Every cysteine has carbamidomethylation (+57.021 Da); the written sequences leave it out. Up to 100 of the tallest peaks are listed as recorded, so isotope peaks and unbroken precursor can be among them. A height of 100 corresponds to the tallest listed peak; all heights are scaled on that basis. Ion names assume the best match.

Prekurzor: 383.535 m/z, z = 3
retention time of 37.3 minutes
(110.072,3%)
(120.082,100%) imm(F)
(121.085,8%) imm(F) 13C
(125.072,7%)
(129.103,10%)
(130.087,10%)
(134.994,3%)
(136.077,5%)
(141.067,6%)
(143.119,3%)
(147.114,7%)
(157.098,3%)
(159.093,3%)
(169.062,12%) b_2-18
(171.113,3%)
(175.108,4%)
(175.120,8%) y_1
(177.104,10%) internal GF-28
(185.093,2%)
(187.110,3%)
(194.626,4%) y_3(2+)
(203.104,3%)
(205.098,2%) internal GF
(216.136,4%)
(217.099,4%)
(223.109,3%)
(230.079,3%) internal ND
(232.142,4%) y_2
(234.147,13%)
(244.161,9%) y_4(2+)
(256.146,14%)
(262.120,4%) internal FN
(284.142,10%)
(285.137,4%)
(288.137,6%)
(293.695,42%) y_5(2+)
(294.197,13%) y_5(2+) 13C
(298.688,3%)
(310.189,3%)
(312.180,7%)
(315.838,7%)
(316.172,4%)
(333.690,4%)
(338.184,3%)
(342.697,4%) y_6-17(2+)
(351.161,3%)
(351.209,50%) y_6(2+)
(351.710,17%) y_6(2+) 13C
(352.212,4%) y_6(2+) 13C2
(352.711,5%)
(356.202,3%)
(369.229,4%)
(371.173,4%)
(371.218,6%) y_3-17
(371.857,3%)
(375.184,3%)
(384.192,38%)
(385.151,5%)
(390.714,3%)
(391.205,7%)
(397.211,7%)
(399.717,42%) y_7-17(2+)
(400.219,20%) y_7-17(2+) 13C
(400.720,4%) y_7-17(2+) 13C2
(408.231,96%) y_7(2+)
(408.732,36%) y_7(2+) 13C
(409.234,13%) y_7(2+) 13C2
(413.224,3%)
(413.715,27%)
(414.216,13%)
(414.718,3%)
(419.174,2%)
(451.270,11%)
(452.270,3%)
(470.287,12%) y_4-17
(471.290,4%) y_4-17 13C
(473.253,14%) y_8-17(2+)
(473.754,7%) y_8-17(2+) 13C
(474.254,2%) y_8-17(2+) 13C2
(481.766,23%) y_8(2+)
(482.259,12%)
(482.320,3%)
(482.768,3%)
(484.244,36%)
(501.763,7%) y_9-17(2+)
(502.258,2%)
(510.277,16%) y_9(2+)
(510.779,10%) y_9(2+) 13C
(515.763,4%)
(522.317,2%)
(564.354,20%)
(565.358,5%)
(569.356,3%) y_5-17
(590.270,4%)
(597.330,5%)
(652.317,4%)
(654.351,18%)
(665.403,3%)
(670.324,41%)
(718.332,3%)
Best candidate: EGFNDVVRGR - high, 99%
Protein match: Glutamyl-tRNA(Gln) amidotransferase subunit A, mitochondrial (QRSL1, Q9H0R6)

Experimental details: Derived from Homo sapiens. The enzyme used for digestion was trypsin. Fragmentation = HCD.